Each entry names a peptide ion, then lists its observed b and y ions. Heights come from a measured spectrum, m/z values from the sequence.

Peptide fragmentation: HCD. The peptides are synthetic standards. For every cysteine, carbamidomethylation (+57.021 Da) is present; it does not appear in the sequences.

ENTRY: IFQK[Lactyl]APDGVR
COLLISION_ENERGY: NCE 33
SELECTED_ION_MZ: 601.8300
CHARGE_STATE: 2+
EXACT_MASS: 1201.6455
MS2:
175.119[0.34] [y1], 261.160[0.18] [b2], 331.209[0.56] [y3], 389.218[0.11] [b3], 471.754[0.06] [y8(2+)], 543.289[1.00] [y5], 545.288[0.07] [y9(2+)], 589.334[0.10] [b4]
614.326[0.94] [y6], 814.442[0.89] [y7], 942.500[0.71] [y8], 1089.569[0.15] [y9]
END

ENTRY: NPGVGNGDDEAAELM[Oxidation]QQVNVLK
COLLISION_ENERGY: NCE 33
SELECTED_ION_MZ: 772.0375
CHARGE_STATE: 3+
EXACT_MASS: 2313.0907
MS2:
147.113[0.70] [y1], 212.103[0.37] [b2], 260.197[0.82] [y2], 269.124[0.29] [b3], 359.265[0.27] [y3], 368.193[0.28] [b4], 425.214[0.16] [b5], 473.308[0.94] [y4]
488.268[0.11] [y8(2+)], 539.257[0.10] [b6], 544.810[0.12] [y9(2+)], 572.377[0.52] [y5], 700.435[0.49] [y6], 711.306[0.17] [b8], 826.333[0.56] [b9], 828.494[0.76] [y7]
955.375[1.00] [b10], 975.529[0.75] [y8], 1026.412[0.75] [b11], 1088.613[0.54] [y9], 1097.449[0.44] [b12], 1100.531[0.18] [y21(2+)], 1217.656[0.26] [y10], 1226.492[0.63] [b13]
1288.693[0.14] [y11], 1339.576[0.14] [b14], 1486.611[0.05] [b15]
END

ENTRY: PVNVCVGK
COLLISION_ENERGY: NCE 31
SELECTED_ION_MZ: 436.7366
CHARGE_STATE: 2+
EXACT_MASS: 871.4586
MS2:
147.113[1.00] [y1], 197.128[0.41] [b2], 204.134[0.13] [y2], 303.203[0.14] [y3], 311.171[0.16] [b3], 410.240[0.06] [b4], 463.233[0.17] [y4], 562.302[0.14] [y5]
570.270[0.06] [b5], 669.339[0.05] [b6], 676.345[0.60] [y6], 775.413[0.31] [y7]
END

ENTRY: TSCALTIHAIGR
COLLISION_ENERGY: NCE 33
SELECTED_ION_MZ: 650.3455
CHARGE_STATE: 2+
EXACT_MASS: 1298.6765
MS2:
175.119[0.63] [y1], 189.087[0.11] [b2], 232.140[0.15] [y2], 345.224[0.10] [y3], 349.118[0.12] [b3], 416.262[0.36] [y4], 420.155[0.17] [b4], 440.772[0.05] [y8(2+)]
476.290[0.05] [y9(2+)], 533.239[0.04] [b5], 553.320[0.63] [y5], 556.306[0.18] [y10(2+)], 599.822[0.08] [y11(2+)], 634.286[0.04] [b6], 666.405[0.47] [y6], 767.452[1.00] [y7]
880.536[0.55] [y8], 884.429[0.04] [b8], 951.573[0.49] [y9], 955.467[0.04] [b9], 1111.604[0.25] [y10]
END

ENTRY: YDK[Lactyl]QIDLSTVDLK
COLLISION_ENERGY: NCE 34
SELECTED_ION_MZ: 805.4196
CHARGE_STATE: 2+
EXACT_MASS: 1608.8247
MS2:
147.113[0.23] [y1], 260.197[0.49] [y2], 279.098[0.14] [b2], 375.224[0.49] [y3], 474.292[0.21] [y4], 479.214[0.92] [b3], 566.316[0.01] [y10(2+)], 575.340[0.25] [y5]
607.272[0.25] [b4], 662.372[0.48] [y6], 666.374[0.05] [y11(2+)], 720.356[0.07] [b5], 775.456[0.39] [y7], 835.383[0.06] [b6], 890.483[1.00] [y8], 948.467[0.02] [b7]
1003.567[0.94] [y9], 1035.499[0.02] [b8], 1131.626[0.37] [y10], 1331.742[0.11] [y11], 1446.769[0.05] [y12]
END

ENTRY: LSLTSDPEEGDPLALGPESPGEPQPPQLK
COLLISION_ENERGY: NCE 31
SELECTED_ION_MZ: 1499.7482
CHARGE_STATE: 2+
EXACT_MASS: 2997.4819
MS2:
147.113[0.02] [y1], 201.123[0.04] [b2], 260.197[0.03] [y2], 314.207[0.06] [b3], 388.255[0.01] [y3], 415.255[0.04] [b4], 485.308[0.08] [y4], 502.287[0.03] [b5]
582.361[1.00] [y5], 617.314[0.16] [b6], 710.420[0.01] [y6], 787.415[0.02] [y15(2+)], 807.472[0.54] [y7], 822.933[0.01] [y16(2+)], 843.409[0.06] [b8], 928.002[0.02] [y18(2+)]
936.515[0.05] [y8], 972.452[0.08] [b9], 993.536[0.05] [y9], 1029.474[0.07] [b10], 1090.589[0.40] [y10], 1144.500[0.13] [b11], 1177.621[0.14] [y11], 1191.595[0.21] [y23(2+)]
1241.553[0.02] [b12], 1249.108[0.01] [y24(2+)], 1292.624[0.03] [y25(2+)], 1343.148[0.02] [y26(2+)], 1354.637[0.04] [b13], 1399.690[0.02] [y27(2+)], 1403.717[0.13] [y13], 1425.674[0.07] [b14]
1460.738[0.50] [y14], 1538.758[0.07] [b15], 1573.822[0.13] [y15], 1595.780[0.05] [b16], 1644.859[0.07] [y16], 1854.996[0.16] [y18], 1970.023[0.01] [y19]
END

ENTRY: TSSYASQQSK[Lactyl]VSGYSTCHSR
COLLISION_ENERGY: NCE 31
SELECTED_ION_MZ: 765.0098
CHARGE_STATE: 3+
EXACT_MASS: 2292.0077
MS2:
175.119[1.00] [y1], 189.087[0.21] [b2], 262.151[0.11] [y2], 276.119[0.18] [b3], 399.210[0.12] [y3], 455.695[0.03] [y7(2+)], 510.219[0.17] [b5], 559.241[0.28] [y4]
620.296[0.03] [b11(2+)], 663.812[0.09] [b12(2+)], 747.320[0.11] [y6], 967.405[0.18] [y8], 1353.622[0.05] [y11]
END